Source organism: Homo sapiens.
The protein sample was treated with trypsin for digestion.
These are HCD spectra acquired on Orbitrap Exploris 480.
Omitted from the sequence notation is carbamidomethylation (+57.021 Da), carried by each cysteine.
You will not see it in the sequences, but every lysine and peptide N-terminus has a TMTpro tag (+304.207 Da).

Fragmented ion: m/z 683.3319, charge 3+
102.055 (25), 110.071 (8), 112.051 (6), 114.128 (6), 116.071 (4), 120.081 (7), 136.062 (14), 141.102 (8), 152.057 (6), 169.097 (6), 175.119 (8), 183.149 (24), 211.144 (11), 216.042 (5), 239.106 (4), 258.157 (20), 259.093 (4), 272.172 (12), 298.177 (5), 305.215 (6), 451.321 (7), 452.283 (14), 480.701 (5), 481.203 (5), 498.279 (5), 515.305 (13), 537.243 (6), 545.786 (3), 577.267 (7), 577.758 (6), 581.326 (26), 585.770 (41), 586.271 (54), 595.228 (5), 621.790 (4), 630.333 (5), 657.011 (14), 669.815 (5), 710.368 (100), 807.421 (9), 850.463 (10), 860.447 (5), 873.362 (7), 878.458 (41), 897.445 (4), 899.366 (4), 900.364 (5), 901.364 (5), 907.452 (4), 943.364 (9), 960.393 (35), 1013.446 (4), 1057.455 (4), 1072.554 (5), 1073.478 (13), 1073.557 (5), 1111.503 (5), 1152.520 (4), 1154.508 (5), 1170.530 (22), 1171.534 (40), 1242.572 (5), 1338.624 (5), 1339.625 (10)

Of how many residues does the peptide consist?
It contains 14 residues.

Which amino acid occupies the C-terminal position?
Arginine (R).

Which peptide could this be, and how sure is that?
#1 FEEPAPLSY(ph)DSRPR, confident, 99%

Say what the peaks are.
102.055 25 Imm-E
110.071 8 unassigned
112.051 6 unassigned
114.128 6 unassigned
116.071 4 unassigned
120.081 7 Imm-F
136.062 14 unassigned
141.102 8 int(PA-CO)
152.057 6 unassigned
169.097 6 int(PA)
175.119 8 y1+
183.149 24 int(PL-CO)
211.144 11 int(PL)
216.042 5 Imm-Y(ph)
239.106 4 unassigned
258.157 20 y4++
259.093 4 int(EE)
272.172 12 y2+
298.177 5 int(PLS)
305.215 6 cleaved tag
451.321 7 unassigned
452.283 14 b1+
480.701 5 y7++
481.203 5 y7++ M+1
498.279 5 y4-NH3+
515.305 13 y4+
537.243 6 y8++
545.786 3 unassigned
577.267 7 unassigned
577.758 6 unassigned
581.326 26 b2+
585.770 41 y9++
586.271 54 y9++ M+1
595.228 5 unassigned
621.790 4 unassigned
630.333 5 y5+
657.011 14 unassigned
669.815 5 y11++
710.368 100 b3+
807.421 9 b4+
850.463 10 a5+
860.447 5 b5-H2O+
873.362 7 y6+
878.458 41 b5+
897.445 4 unassigned
899.366 4 unassigned
900.364 5 unassigned
901.364 5 unassigned
907.452 4 unassigned
943.364 9 y7-NH3+
960.393 35 y7+
1013.446 4 unassigned
1057.455 4 unassigned
1072.554 5 unassigned
1073.478 13 y8+
1073.557 5 unassigned
1111.503 5 unassigned
1152.520 4 y9-H2O+
1154.508 5 unassigned
1170.530 22 y9+
1171.534 40 unassigned
1242.572 5 unassigned
1338.624 5 y11+
1339.625 10 unassigned

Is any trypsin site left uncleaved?
None.

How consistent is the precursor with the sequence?
Calculated m/z 683.3318 implies an error of +0.1 ppm.

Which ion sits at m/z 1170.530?
Assignment for m/z 1170.530: y9+, i.e. the last 9 residues (PLSYDSRPR), charge 1+.